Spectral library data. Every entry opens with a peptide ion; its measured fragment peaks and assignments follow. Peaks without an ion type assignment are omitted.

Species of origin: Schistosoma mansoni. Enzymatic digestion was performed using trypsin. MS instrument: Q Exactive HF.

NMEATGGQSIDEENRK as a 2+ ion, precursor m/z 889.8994
129.102,16% = y1-H2O
130.086,10% = y1-NH3
218.095,17% = a2
246.091,59% = b2
358.107,15% = b3-NH3
375.132,33% = b3
675.342,61% = y5
790.371,45% = y6
903.460,22% = y7
990.483,69% = y8
1175.558,59% = y10
1232.580,100% = y11
1333.634,64% = y12
1404.673,40% = y13
1533.728,26% = y14
How sure: confident, 99%

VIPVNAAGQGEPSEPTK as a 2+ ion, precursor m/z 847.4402
129.102,4% = y1-H2O
130.086,3% = y1-NH3
147.112,5% = y1
169.133,47% = internal PV-CO
185.165,24% = a2
186.087,5% = internal NA
197.128,27% = internal PV
199.107,3% = internal PT
213.159,4% = b2
230.150,2% = y2-H2O
257.124,5% = internal NAA
310.211,3% = b3
311.170,49% = internal PVN
345.213,54% = y3
382.207,25% = internal PVNA
453.245,13% = internal PVNAA
474.255,4% = y4
510.266,4% = internal PVNAAG
512.236,3% = internal PSEPT
658.339,100% = y6
787.376,5% = y7
844.402,37% = y8
955.439,8% = y9-NH3
1029.484,93% = y10
1100.518,54% = y11
1171.557,43% = y12
1285.604,56% = y13
1384.658,5% = y14
1481.713,13% = y15
How sure: confident, 99%